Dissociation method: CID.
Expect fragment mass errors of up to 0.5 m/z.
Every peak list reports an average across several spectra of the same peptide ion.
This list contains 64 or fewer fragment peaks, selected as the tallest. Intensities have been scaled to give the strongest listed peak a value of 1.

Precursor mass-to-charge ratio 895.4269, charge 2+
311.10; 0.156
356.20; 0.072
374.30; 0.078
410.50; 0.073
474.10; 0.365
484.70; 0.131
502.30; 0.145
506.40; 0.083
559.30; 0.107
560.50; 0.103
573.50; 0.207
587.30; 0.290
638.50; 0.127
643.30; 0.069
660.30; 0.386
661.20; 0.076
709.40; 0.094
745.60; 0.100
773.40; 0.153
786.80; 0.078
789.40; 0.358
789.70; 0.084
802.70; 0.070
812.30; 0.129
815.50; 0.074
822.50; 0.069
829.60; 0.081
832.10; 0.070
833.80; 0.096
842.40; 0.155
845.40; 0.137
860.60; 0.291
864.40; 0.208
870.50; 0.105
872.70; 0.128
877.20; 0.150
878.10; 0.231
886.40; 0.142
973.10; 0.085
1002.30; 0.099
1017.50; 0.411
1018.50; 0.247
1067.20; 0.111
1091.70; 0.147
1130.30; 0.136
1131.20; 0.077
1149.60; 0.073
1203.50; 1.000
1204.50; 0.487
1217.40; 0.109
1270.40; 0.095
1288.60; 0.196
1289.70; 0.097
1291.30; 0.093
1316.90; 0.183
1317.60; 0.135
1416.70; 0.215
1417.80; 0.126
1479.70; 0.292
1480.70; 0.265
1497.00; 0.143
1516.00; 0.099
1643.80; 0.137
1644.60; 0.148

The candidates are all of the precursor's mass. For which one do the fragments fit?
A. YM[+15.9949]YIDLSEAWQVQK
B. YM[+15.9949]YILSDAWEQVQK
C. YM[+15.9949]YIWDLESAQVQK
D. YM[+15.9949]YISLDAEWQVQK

C, namely YM[+15.9949]YIWDLESAQVQK. The number of matched b and y ions is 13 for A, 13 for B, 19 for C and 13 for D.

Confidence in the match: 99%
Peak assignments:
- b2+, 311.10
- y3-H2O+, 356.20
- y3+, 374.30
- b3+, 474.10
- y4+, 502.30
- a4+, 559.30
- y5+, 573.50
- b4+, 587.30
- y6-NH3+, 643.30
- y6+, 660.30
- y6+ M+1, 661.20
- b5+, 773.40
- y7+, 789.40
- b6-H2O+, 870.50
- prec-H2O++, 886.40
- y9+, 1017.50
- y9+ M+1, 1018.50
- b8+, 1130.30
- b8+ M+1, 1131.20
- y10+, 1203.50
- y10+ M+1, 1204.50
- b9+, 1217.40
- b10-H2O+, 1270.40
- b10+, 1288.60
- b10+ M+1, 1289.70
- y11+, 1316.90
- b11+, 1416.70
- b11+ M+1, 1417.80
- y12+, 1479.70
- y12+ M+1, 1480.70
- b13+, 1643.80